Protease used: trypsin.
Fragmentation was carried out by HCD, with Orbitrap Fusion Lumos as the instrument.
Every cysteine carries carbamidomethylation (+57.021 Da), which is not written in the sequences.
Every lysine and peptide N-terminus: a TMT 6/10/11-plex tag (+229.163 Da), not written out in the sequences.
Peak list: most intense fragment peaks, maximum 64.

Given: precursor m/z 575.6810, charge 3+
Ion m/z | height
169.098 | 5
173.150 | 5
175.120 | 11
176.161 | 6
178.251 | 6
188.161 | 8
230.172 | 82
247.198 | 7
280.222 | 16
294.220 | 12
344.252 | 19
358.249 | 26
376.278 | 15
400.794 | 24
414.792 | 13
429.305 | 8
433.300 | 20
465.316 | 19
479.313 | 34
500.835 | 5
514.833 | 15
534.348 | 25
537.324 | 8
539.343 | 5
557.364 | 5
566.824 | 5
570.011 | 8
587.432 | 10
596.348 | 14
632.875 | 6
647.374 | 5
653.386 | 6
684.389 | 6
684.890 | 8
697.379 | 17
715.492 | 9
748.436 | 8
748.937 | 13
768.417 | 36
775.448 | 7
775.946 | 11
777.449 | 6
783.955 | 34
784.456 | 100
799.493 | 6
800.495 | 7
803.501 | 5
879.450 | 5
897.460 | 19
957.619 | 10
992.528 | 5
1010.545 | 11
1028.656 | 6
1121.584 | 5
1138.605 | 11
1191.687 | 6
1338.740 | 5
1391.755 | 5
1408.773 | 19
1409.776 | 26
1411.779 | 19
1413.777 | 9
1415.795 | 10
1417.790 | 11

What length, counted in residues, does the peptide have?
Residue count: 9.

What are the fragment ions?
376.278 y1
433.300 y2
534.348 y3
697.379 y4
768.417 y5
897.460 y6
1010.545 y7
1138.605 y8
587.432 b1
294.220 b1++
715.492 b2
358.249 b2++
414.792 b3++
957.619 b4
479.313 b4++
1028.656 b5
514.833 b5++
1191.687 b6
596.348 b6++
879.450 y6-H2O
992.528 y7-H2O
1121.584 y8-NH3
570.011 parent-NH3+++
230.172 cleaved tag

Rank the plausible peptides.
KQLEAM[Dioxidation]TGK - highly likely, 90%

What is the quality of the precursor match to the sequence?
Using the theoretical m/z of 575.6776, one obtains an error of +5.8 ppm.

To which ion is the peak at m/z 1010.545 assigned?
It is y7 at m/z 1010.545: the last 7 residues (LEAMTGK), charge 1+.